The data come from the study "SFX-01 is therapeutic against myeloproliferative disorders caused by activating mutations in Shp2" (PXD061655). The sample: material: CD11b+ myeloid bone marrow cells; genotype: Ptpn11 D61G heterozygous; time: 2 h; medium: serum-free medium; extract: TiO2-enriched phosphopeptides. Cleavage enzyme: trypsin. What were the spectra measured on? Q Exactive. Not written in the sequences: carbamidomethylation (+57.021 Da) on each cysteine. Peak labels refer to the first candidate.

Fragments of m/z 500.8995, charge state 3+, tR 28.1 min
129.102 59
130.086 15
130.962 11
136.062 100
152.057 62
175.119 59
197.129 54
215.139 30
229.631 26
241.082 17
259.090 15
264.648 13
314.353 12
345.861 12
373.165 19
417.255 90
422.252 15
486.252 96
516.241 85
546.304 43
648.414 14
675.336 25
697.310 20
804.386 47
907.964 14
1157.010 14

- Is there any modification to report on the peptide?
  Yes. Reportable: oxidation on M2 and phosphorylation on S3.

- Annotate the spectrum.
  y1 +R: 175.119
y4 +GGK: 417.255
y5 +E: 546.304
y6 +E: 675.336
y7 +E: 804.386
b5: 697.310
y5-H2O^2+: 264.648
b3-H3PO4: 373.165
b4-H3PO4: 486.252
internal EE-H2O: 241.082
internal EE: 259.090

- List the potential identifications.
  RM[Oxidation]S[Phospho]LIEEEGGKR
Assignment confidence: 99%

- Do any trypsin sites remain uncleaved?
  Yes; the enzyme missed 2, after R1 and K11.

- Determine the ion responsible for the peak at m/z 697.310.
  The peak at m/z 697.310 belongs to b5, i.e. the first 5 residues (RMSLI), charge 1+.

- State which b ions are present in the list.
  b5.